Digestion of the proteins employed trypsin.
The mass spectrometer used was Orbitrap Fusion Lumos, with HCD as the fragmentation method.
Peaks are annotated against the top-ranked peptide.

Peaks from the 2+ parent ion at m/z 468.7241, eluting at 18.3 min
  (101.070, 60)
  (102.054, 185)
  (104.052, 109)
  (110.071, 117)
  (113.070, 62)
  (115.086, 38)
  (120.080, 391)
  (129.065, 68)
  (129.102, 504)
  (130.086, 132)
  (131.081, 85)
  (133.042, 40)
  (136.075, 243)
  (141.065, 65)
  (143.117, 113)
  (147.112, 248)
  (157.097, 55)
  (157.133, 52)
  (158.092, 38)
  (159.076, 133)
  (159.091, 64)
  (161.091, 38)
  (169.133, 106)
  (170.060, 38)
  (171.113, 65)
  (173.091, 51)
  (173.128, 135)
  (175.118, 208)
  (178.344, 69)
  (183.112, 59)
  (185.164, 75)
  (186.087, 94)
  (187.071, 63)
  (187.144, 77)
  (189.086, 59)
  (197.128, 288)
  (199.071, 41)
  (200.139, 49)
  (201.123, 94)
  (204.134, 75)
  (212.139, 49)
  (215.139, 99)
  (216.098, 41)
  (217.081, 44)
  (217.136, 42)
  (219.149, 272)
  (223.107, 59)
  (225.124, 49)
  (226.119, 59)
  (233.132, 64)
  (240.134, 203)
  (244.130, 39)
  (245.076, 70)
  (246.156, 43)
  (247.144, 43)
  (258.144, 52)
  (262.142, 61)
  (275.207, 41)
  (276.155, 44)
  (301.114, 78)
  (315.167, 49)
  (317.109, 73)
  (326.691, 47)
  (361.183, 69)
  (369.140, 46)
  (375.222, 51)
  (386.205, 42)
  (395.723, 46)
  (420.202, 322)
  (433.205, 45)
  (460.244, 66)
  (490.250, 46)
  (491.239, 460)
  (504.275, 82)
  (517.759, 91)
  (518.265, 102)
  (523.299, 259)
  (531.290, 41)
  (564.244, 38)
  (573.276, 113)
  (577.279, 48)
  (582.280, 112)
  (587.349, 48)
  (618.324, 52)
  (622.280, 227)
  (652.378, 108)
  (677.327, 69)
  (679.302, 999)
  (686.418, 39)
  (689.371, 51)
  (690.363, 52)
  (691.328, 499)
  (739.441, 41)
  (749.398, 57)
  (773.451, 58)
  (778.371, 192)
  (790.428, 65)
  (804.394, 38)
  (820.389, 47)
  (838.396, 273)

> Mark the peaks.
175.118 y_1, 420.202 y_4, 491.239 y_5, 622.280 y_6, 679.302 y_7, 778.371 y_8, 159.076 b_2, 258.144 b_3, 315.167 b_4, 158.092 y_1-NH3, 141.065 b_2-H2O, 240.134 b_3-H2O, 131.081 a_2, 104.052 imm. M

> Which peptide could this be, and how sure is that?
1. GTVGMAGMGR	99%

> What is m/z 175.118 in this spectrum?
m/z 175.118 is assigned as y_1, that is, the last residue (R), charge 1+.

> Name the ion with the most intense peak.
For m/z 679.302, the assignment is y_7: the last 7 residues (GMAGMGR), charge 1+.

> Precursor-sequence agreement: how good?
Calculation gives m/z 468.7231, hence an error of +2.1 ppm.